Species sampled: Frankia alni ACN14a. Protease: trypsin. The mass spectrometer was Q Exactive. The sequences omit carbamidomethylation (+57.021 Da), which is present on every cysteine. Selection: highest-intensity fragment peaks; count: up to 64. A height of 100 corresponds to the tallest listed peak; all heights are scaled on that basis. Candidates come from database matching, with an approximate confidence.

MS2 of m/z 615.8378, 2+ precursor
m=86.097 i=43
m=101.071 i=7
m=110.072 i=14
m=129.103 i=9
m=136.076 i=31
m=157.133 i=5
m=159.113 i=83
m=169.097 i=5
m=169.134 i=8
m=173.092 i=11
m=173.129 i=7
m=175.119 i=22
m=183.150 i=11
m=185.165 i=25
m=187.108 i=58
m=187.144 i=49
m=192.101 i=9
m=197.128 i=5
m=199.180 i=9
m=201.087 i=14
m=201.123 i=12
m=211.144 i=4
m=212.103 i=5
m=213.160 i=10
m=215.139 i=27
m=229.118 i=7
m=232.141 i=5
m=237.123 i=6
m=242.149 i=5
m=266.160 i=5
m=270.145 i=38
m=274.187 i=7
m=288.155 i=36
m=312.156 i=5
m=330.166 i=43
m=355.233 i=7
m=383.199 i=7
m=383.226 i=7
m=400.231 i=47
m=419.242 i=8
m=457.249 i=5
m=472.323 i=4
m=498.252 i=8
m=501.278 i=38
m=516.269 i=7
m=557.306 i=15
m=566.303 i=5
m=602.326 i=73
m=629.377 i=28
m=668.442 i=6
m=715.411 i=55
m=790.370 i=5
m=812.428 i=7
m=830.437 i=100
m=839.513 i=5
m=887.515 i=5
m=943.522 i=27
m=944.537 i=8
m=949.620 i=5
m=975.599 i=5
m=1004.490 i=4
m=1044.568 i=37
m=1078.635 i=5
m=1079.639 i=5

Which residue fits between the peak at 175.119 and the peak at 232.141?
The match is glycine (G): gap 57.022, residue mass 57.021.

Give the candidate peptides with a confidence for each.
* SVTLDLTTPAGR - 99%

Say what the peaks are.
175.119 is y1 | 232.141 is y2 | 400.231 is y4 | 501.278 is y5 | 602.326 is y6 | 715.411 is y7 | 830.437 is y8 | 943.522 is y9 | 1044.568 is y10 | 187.108 is b2 | 288.155 is b3 | 516.269 is b5 | 812.428 is y8-H2O | 169.097 is b2-H2O | 270.145 is b3-H2O | 383.226 is b4-H2O | 498.252 is b5-H2O | 159.113 is a2 | 173.129 is int(VT-CO) | 187.144 is int(TL-CO) | 197.128 is int(TL-H2O) | 201.123 is int(VT) | 215.139 is int(TL) | 229.118 is int(LD) | 312.156 is int(TLD-H2O) | 330.166 is int(TLD) | 86.097 is Imm-L/I

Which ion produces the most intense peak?
The peak at m/z 830.437 is the ion y8, which here means the last 8 residues (DLTTPAGR), charge 1+.

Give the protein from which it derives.
Formyl-CoA transferase (FRAAL3596, Q0RJS2), residues 79 to 90.

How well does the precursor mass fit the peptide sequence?
The expected m/z is 615.8381, making the error -0.4 ppm.